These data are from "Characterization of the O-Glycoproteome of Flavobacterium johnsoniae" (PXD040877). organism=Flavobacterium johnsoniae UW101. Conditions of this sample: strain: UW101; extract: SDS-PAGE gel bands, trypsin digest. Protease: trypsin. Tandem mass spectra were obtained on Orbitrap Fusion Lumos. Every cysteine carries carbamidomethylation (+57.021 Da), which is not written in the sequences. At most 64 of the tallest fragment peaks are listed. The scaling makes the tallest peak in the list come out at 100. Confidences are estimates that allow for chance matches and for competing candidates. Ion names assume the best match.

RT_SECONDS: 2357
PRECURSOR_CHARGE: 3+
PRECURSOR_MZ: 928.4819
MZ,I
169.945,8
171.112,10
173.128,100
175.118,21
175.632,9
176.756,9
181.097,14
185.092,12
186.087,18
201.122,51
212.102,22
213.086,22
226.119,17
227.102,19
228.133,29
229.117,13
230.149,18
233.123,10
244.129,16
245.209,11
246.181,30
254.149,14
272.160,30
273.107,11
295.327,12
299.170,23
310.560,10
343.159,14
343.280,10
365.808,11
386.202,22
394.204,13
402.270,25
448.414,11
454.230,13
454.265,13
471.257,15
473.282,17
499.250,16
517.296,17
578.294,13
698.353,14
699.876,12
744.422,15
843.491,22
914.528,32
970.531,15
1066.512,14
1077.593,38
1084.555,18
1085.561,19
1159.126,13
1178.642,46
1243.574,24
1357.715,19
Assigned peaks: y2 = 246.181 | y3^2 = 173.128 | y4 = 402.270 | y5 = 517.296 | y7 = 744.422 | y8 = 843.491 | y9 = 914.528 | y10 = 1077.593 | y11 = 1178.642 | y19^2 = 1085.561 | b2 = 201.122 | b3 = 272.160 | b4 = 386.202 | b10 = 1084.555 | b3-18 = 254.149 | int AV = 171.112 | int AN = 186.087 | int NI = 228.133 | int ID = 229.117 | int TK = 230.149 | int DK = 244.129 | int LAN = 299.170 | int NID = 343.159 | int NIDK = 471.257
Plausible peptides: {"SLANIDKNLDYETKTYAVQVN(+0.98)GVVK": "very strong, 98%"}
Precursor error: -5.4 ppm; Intensity explained: 59%; Bond coverage: 14 of 24; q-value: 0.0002; Source protein: Uncharacterized protein (Fjoh_4774, A5FAJ4); Neutral mass: 2782.424 Da; Order taken from the database: S1-L2, I5-D6, K7-D10, Y11-K14, Q19-V20, V24-K25